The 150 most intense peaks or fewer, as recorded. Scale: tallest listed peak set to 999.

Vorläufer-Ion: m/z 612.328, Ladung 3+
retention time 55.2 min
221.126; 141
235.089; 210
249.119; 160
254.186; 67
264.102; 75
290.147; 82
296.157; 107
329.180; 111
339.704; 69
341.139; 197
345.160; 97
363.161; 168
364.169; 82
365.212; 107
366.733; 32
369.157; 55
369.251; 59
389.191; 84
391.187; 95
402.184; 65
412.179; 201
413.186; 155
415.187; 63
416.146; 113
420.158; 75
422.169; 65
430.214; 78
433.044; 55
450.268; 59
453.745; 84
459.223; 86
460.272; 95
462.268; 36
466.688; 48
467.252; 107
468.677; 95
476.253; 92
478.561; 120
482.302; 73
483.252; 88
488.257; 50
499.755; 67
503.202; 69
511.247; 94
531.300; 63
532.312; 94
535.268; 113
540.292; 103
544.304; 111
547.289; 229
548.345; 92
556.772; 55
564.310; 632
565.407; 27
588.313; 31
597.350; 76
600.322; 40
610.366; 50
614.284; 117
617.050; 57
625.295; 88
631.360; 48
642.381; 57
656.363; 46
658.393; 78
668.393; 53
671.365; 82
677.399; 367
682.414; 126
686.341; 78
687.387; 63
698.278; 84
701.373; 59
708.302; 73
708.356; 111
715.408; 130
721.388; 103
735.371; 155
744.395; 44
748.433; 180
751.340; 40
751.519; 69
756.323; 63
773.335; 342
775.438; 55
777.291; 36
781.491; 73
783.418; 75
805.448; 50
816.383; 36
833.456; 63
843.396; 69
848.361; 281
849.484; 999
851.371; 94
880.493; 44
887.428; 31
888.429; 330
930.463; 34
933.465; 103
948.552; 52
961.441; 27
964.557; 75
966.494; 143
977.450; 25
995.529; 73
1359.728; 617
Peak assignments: 221.13 a(2), 249.12 b(2), 345.16 b(3)-H2O, 363.16 b(3), 365.21 y(3), 412.18 int. PAGDA, 459.22 b(4)-NH3, 476.25 b(4), 511.25 int. PAGDAV, 547.29 y(5)-NH3, 564.31 y(5), 671.37 y(14)-H2O 2+, 677.40 y(6), 701.37 b(7), 748.43 y(7), 816.38 b(8), 849.48 y(8), 887.43 b(9), 948.55 y(9), 1359.73 y(14)
Candidate: TFNIPAGDAVTALQAFAK
Est. probability: 99%
Modifications: none
Formula: C84H131N21O25
Monoisotopic mass: 1833.9625 Da
Matched intensity: 37%
Cleavages seen: 11 of 17
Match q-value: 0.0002
Protein match: TonB-dependent outer membrane receptor (CCNA_01034, A0A0H3C8G9)
Residues: 35-52
Taxon: Caulobacter vibrioides
Residues whose order the peaks leave open: T1-F2, P5-G7, Q14-A15, F16-K18

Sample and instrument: Sampled organism(s): Caulobacter vibrioides NA1000. Caulobacter vibrioides strains with mutated or truncated PcoB (outer membrane copper transporter) and PcoA were compared by proteomics of periplasmic/outer membrane fractions. The study asks how the PcoB N-terminal domain affects PcoA and PcoB abundance and stability. Conditions of this sample: strain: NA1000; medium: PYE. Cleaved with trypsin. The experiment used timsTOF Pro as its mass spectrometer.